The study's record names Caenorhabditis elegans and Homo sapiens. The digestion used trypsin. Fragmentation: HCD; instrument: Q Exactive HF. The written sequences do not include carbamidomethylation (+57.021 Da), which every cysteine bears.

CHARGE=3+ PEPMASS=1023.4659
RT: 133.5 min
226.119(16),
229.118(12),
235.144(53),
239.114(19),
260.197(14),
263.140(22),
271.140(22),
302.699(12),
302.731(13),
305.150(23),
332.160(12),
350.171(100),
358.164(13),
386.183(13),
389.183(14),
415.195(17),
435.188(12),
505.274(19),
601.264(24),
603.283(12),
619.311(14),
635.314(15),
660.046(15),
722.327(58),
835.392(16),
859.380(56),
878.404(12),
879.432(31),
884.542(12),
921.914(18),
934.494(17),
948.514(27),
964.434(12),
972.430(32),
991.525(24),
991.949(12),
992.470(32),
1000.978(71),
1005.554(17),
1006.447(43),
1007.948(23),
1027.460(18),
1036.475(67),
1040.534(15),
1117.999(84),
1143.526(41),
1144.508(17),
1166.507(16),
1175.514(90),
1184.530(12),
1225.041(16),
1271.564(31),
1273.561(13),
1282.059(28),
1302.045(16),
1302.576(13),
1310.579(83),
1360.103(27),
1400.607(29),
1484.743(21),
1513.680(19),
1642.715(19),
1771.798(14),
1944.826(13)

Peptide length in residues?
It contains 28 residues.

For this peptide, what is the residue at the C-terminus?
Arginine, i.e. R.

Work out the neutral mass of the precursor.
3067.376 Da; that is (m/z − 1.00728) times 3.

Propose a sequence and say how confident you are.
SVYVGNVDYGATAEEIEQHFHGCGSVSR
How sure: 0.99

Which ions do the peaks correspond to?
505.27  y5
722.33  y7
859.38  y8
1006.45  y9
1143.53  y10
1271.56  y11
1400.61  y12
1513.68  y13
1642.72  y14
1771.80  y15
921.91  y16^2
972.43  y17^2
1007.95  y18^2
1036.48  y19^2
1118.00  y20^2
1175.51  y21^2
1225.04  y22^2
1282.06  y23^2
1310.58  y24^2
1360.10  y25^2
350.17  b3
1027.46  y19-H2O^2
1166.51  y21-H2O^2
332.16  b3-H2O
603.28  b6-NH3
1273.56  b23-H2O^2
1302.05  b24-H2O^2
1302.58  b24-NH3^2
235.14  int(VY-CO)
263.14  int(VY)
271.14  int(VGN)
435.19  int(VDYG)

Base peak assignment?
Peak at m/z 350.171, assigned b3: the first 3 residues (SVY), charge 1+.

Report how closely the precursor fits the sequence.
Theoretical m/z 1023.4649; mass error +0.9 ppm.

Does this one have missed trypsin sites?
No missed cleavages.